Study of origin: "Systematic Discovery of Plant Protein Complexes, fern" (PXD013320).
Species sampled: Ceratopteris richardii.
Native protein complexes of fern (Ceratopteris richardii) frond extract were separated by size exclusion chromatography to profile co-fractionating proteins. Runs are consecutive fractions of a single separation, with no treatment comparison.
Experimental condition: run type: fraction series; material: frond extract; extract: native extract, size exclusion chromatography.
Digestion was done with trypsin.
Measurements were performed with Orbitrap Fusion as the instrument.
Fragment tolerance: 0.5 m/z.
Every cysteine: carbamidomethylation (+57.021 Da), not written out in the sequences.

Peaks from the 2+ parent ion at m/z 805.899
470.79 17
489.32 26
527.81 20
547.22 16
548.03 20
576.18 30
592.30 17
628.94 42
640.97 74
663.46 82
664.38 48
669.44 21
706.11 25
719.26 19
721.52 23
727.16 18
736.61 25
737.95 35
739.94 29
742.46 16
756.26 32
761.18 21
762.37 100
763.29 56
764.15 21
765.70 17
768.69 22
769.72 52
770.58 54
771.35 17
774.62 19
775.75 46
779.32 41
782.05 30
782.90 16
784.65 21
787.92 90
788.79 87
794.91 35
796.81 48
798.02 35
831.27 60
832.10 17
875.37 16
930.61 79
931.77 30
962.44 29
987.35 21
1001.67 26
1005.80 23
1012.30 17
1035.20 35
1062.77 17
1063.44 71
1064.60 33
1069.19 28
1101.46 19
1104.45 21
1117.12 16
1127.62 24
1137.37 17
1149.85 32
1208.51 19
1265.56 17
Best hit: EAFEATSIVSSDNLK
Match probability: 99%
Not ruled out: none
Modifications: none
Elemental formula: C69H111N17O27
Taxon: Ceratopteris richardii
Measured neutral mass: 1609.783 Da
Fragment assignments: 489.32 y_4 | 576.18 y_5 +S | 663.46 y_6 +S | 762.37 y_7 +V | 875.37 y_8 +I | 962.44 y_9 +S | 1063.44 y_10 +T | 548.03 b_5 | 1035.20 b_10 | 831.27 b_8-H2O | 1104.45 b_11-H2O | 796.81 precursor-H2O++ | 763.29 y_7 M+1 | 832.10 b_8-H2O M+1 | 1064.60 y_10 M+1